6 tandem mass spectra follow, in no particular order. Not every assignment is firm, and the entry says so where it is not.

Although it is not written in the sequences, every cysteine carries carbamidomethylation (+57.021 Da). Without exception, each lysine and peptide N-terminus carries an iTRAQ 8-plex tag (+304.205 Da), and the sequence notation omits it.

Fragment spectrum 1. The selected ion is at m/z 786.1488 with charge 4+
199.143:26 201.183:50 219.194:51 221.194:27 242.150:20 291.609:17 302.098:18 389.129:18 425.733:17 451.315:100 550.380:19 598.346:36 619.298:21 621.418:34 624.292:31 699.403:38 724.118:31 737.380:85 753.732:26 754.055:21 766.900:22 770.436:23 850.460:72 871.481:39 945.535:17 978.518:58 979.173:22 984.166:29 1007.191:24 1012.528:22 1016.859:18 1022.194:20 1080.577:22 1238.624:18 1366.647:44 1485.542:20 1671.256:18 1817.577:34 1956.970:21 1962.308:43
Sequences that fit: no reliable match

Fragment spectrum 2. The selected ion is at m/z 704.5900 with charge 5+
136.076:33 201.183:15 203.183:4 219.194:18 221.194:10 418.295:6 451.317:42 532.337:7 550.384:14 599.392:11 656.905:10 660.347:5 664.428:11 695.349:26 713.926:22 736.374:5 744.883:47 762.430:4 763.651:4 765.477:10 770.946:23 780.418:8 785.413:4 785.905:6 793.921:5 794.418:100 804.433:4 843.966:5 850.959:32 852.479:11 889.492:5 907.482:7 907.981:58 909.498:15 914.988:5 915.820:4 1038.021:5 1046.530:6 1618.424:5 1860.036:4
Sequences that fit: {"LNLEDNDRDVVINYNNDKTNVK at M+1": "confident, 99%"}
Peak assignments: 136.08 (imm Y), 418.30 (b1), 451.32 (y1), 532.34 (b2), 550.38 (y2), 599.39 (y5^2), 656.91 (y6^2), 664.43 (y3), 695.35 (b9^2), 713.93 (y7^2), 736.37 (b10-17^2), 744.88 (b10^2), 762.43 (y8-17^2), 765.48 (y4), 770.95 (y8^2), 785.41 (b11-18^2), 785.91 (b11-17^2), 794.42 (b11^2), 843.97 (y9-17^2), 850.96 (b12^2), 852.48 (y9^2), 889.49 (b5), 907.98 (b13^2), 909.50 (y10^2), 1038.02 (b15-17^2), 1046.53 (b15^2)

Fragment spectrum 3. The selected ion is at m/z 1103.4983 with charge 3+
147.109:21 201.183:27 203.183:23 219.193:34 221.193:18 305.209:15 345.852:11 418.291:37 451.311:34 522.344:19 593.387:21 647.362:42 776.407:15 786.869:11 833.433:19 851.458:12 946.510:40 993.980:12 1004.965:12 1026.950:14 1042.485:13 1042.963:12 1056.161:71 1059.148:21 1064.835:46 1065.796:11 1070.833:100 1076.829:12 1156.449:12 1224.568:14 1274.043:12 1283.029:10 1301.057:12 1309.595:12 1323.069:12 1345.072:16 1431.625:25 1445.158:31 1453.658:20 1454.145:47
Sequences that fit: {"LNDEGIPDREETS(+79.97)EDDEEEEAAK": "likely, 65%", "LNDEGIPDREET(+79.97)SEDDEEEEAAK": "unlikely, 30%"}
Localization is not certain.
Peak assignments (best match): 305.21 (tag ion), 418.29 (b1), 451.31 (y1), 522.34 (y2), 593.39 (y3), 647.36 (b3), 776.41 (b4), 786.87 (b11^2), 833.43 (b5), 851.46 (y5), 946.51 (b6), 993.98 (b15-98^2), 1026.95 (y15-98^2), 1042.96 (b15^2), 1070.83 (p-98^3), 1156.45 (b17-17^2), 1224.57 (y8), 1309.60 (b20-98^2), 1323.07 (y20-17^2), 1345.07 (b21-98^2)

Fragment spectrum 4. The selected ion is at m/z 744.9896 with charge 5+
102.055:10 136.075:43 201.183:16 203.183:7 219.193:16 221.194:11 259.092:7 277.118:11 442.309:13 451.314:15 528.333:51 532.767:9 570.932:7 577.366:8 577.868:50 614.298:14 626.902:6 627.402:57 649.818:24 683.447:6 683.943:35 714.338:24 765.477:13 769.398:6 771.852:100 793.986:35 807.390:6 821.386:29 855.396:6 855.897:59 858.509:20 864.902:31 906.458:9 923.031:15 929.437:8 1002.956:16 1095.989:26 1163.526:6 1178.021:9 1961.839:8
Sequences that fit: {"YDSVHGTYAEDVSFEEGYLVVGDKK at M+1": "confident, 99%"}
Peak assignments: 102.06 (imm E), 136.08 (imm Y), 259.09 (int EE), 277.12 (int FE), 442.31 (y2^2), 451.31 (y1), 528.33 (y4^2), 532.77 (b7^2), 577.87 (y5^2), 614.30 (b8^2), 627.40 (y6^2), 649.82 (b9^2), 683.94 (y7^2), 714.34 (b10^2), 765.48 (y8^2), 769.40 (b4), 771.85 (b11^2), 793.99 (y9^2), 821.39 (b12^2), 855.90 (b13-18^2), 858.51 (y10^2), 864.90 (b13^2), 906.46 (b5), 923.03 (y11^2), 929.44 (b14-18^2), 1002.96 (b15^2), 1095.99 (b17^2)

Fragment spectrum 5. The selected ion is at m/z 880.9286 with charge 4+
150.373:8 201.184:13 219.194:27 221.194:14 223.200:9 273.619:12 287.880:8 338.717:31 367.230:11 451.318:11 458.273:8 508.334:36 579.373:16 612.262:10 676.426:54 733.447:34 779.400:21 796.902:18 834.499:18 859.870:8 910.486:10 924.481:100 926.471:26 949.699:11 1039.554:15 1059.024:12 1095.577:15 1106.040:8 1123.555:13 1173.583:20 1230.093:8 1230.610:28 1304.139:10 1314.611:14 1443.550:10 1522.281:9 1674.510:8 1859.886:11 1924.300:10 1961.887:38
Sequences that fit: {"ICSNFLCDT(+79.97)KPGDEVNM(+15.99)TGPAGK at M+1": "possible, 40%", "ICSNFLCDTKPGDEVNM(+15.99)T(+79.97)GPAGK at M+1": "unlikely, 35%", "ICSNFLCDTKPGDEVN(+0.98)M(+15.99)T(+79.97)GPAGK": "unlikely, 25%"}
Peak assignments (best match): 338.72 (y4^2), 367.23 (y5^2), 451.32 (y1), 508.33 (y2), 579.37 (y3), 612.26 (int PGDEVN), 676.43 (y4), 733.45 (y5), 779.40 (b4), 796.90 (y13^2), 834.50 (y6), 926.47 (b5), 1039.55 (b6), 1095.58 (y8), 1314.61 (b8)

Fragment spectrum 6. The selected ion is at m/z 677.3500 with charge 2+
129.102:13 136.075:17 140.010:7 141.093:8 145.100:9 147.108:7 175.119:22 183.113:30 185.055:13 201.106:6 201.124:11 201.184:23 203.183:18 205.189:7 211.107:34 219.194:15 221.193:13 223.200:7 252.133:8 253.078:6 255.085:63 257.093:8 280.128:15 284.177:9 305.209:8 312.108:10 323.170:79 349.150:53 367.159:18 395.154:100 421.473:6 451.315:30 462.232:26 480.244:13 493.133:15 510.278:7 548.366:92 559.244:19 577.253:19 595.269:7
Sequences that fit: unassigned

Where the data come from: Organism of origin: Phaeodactylum tricornutum. Data acquired on LTQ Orbitrap Velos.